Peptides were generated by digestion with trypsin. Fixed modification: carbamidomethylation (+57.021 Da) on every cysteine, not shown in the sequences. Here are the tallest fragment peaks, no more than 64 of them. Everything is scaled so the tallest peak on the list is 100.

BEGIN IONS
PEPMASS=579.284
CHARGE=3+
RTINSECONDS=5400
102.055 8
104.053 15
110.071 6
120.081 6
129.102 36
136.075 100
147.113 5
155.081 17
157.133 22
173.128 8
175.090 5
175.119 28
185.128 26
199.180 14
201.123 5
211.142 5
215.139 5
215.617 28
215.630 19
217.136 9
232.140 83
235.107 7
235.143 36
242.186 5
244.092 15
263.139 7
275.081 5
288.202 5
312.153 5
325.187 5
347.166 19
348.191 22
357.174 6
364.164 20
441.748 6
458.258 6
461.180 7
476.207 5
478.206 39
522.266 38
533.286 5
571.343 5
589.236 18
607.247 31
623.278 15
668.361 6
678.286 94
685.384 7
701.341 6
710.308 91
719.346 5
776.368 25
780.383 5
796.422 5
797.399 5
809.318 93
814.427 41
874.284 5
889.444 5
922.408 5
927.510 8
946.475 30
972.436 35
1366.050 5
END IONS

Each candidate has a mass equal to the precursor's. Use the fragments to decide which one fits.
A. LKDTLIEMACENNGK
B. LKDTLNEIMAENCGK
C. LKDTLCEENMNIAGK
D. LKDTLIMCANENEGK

Best fit: B
Matched fragment ions of the b and y series: 4 for A, 13 for B, 4 for C and 4 for D.

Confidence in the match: 99%
Marked peaks:
m/z 102.055: imm. E
m/z 104.053: imm. M
m/z 129.102: y1-H2O
m/z 147.113: y1
m/z 242.186: b2
m/z 357.174: LNE internal
m/z 364.164: y3
m/z 458.258: b4
m/z 461.180: y4-NH3
m/z 478.206: y4
m/z 571.343: b5
m/z 589.236: y5-H2O
m/z 607.247: y5
m/z 668.361: b6-NH3
m/z 678.286: y6
m/z 685.384: b6
m/z 796.422: b7-H2O
m/z 797.399: b7-NH3
m/z 809.318: y7
m/z 814.427: b7
m/z 922.408: y8
m/z 927.510: b8